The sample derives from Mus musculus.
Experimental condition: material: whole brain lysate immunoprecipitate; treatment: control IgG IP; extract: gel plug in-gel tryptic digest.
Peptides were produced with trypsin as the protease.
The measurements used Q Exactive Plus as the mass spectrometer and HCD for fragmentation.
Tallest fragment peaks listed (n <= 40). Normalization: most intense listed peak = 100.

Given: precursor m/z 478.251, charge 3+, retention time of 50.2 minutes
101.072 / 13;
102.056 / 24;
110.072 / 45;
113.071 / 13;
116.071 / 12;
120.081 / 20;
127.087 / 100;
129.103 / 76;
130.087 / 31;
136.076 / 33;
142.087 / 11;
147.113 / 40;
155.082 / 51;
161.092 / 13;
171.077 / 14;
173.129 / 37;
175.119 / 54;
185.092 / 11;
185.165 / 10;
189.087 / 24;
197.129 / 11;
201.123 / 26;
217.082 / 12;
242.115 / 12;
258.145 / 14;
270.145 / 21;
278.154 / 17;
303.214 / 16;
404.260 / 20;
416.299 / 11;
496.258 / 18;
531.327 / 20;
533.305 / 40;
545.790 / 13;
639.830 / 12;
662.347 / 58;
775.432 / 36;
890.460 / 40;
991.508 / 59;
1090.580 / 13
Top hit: GPSTVTDLEETKR
Confidence in the match: very likely
Modifications: none; Share of listed intensity explained: 64%; Cleavages seen: 11 of 12; Protein match: AP-2 complex subunit alpha-2 (Ap2a2, P17427); Species: Mus musculus; Measured neutral mass: 1431.731 Da
What each peak is:
102.056: imm E
127.087: a2
155.082: b2
161.092: int. ST-CO
171.077: int. ST-H2O
173.129: int. TV-CO
175.119: y1
185.092: int. PS
189.087: int. ST
201.123: int. TV
217.082: int. TD
242.115: b3
303.214: y2
404.260: y3
496.258: y8 2+
533.305: y4
545.790: y9 2+
639.830: y11 2+
662.347: y5
775.432: y6
890.460: y7
991.508: y8
1090.580: y9